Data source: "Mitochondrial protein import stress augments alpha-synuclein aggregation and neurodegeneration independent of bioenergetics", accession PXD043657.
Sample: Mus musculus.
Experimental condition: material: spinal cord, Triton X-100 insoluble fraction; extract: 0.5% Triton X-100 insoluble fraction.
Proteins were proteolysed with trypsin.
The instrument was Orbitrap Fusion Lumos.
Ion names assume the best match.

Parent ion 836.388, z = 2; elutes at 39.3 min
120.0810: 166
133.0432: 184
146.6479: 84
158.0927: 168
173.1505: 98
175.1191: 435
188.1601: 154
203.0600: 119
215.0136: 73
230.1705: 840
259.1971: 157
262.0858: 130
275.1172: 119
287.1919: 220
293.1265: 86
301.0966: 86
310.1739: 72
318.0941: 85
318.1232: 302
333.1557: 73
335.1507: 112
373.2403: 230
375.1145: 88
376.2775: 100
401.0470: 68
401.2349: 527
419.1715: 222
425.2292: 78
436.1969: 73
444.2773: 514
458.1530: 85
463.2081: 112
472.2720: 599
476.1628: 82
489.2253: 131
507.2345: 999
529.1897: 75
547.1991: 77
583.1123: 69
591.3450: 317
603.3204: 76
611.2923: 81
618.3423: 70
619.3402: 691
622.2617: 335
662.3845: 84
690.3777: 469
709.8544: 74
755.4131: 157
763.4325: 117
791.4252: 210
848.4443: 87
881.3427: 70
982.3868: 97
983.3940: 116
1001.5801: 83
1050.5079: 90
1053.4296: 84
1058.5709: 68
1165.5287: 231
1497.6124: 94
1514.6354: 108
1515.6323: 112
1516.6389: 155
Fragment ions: y1 +R (175.1191); y2 +C(cam) (335.1507); y3 +T (436.1969); y4 +A (507.2345); y5 +D (622.2617); y8 +GSD (881.3427); y9 +T (982.3868); y10 +A (1053.4296); b1 +(tmt)-G (287.1919); b2 +N (401.2349); b3 +A (472.2720); b4 +F (619.3402); b5 +A (690.3777); b6 +T (791.4252); b7 +G (848.4443); b9 +SD (1050.5079); b10 +D (1165.5287); y1-NH3 (158.0927); y2-NH3 (318.1232); y3-NH3 (419.1715); y4-H2O (489.2253); a1 (259.1971); a2 (373.2403); a3 (444.2773); a4 (591.3450); a5 (662.3845); a6 (763.4325); internal-TC(cam) (262.0858); internal-SDD (318.0941); internal-NAF (333.1557); internal-GSDD (375.1145); imm F (120.0810); imm C(cam) (133.0432); tag ion (230.1705); y9 13C (983.3940)
Top candidate: (tmt)-GNAFATGSDDATC(cam)R (prob. 99%)
Modified residues: a TMT 6/10/11-plex tag on the N-terminus and carbamidomethylation on C13 | Explained intensity: 77% | Bonds covered: 12 of 13 | Neutral mass: 1670.761 Da